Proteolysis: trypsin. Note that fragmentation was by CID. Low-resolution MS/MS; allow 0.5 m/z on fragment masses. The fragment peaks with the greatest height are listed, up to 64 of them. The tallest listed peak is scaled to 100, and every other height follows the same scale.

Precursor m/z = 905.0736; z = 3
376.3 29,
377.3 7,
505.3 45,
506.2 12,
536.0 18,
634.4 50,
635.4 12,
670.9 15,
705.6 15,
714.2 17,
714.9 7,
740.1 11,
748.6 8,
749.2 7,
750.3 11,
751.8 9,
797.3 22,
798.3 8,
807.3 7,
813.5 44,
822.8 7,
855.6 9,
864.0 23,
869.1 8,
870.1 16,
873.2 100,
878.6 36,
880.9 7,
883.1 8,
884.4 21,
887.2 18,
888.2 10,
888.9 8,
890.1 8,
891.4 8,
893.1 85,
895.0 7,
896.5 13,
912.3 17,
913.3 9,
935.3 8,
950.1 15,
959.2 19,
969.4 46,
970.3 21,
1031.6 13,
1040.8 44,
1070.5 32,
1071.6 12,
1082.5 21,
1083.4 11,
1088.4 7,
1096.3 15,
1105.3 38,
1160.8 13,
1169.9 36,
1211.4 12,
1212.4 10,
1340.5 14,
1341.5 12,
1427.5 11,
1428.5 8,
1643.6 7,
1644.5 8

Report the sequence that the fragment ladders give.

Charge 3+ and m/z 905.0736 put the neutral mass of the precursor at 2712.199 Da.

y ions read from the C-terminal end; the starting point is water plus a proton (19.018):
y1 376.3: +357.3 = K(+229.16)
y2 505.3: +129.0 = E
y3 634.4: +129.1 = E
y4 797.3: +162.9 = Y
y5 912.3: +115.0 = D
y6 969.4: +57.1 = G
y7 1070.5: +101.1 = T
Step from the last y ion to MH+: 1642.7 = an unassigned stretch

The b ladder begins at 1.007 (a proton) and is read from the N-terminus:
b 750.3: +749.3 = a gap consistent with K(+229.16) + Y, after taking off the terminal +229.16
b 807.3: +57.0 = G
b 878.6: +71.3 = A
b 935.3: +56.7 = G
b 1082.5: +147.2 = F
b 1211.4: +128.9 = E
b 1340.5: +129.1 = E
b 1427.5: +87.0 = S
b 1643.6: +216.1 = a gap consistent with D + T, or E + S

Reading, N- to C-terminus: [gap 749.3]GAGFEES[gap 216.1]TGDYEEK(tmt) (unresolved stretches are given as masses).

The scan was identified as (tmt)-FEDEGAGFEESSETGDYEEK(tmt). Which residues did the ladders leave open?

Gap 749.3 -> (tmt)-FEDE (749.343)
Gap 216.1 -> SE (216.075)
Calculated mass 2712.197 Da; observed 2712.199 Da.

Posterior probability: 0.99
Assignments:
m/z 376.3: y1
m/z 505.3: y2
m/z 634.4: y3
m/z 797.3: y4
m/z 912.3: y5
m/z 969.4: y6
m/z 1070.5: y7
m/z 536.0: y7++
m/z 751.8: y11++
m/z 750.3: b4
m/z 807.3: b5
m/z 878.6: b6
m/z 935.3: b7
m/z 1082.5: b8
m/z 1211.4: b9
m/z 1340.5: b10
m/z 670.9: b10++
m/z 1427.5: b11
m/z 714.2: b11++
m/z 1643.6: b13
m/z 822.8: b13++
m/z 873.2: b14++
m/z 959.2: b16++
m/z 1040.8: b17++
m/z 1105.3: b18++
m/z 1169.9: b19++
m/z 880.9: y13-H2O++
m/z 705.6: b11-H2O++
m/z 813.5: b13-H2O++
m/z 864.0: b14-H2O++
m/z 950.1: b16-H2O++
m/z 1031.6: b17-H2O++
m/z 635.4: y3 isotope
m/z 798.3: y4 isotope
m/z 913.3: y5 isotope
m/z 970.3: y6 isotope
m/z 1071.6: y7 isotope
m/z 1083.4: b8 isotope
m/z 1212.4: b9 isotope
m/z 1341.5: b10 isotope
m/z 1428.5: b11 isotope
m/z 1644.5: b13 isotope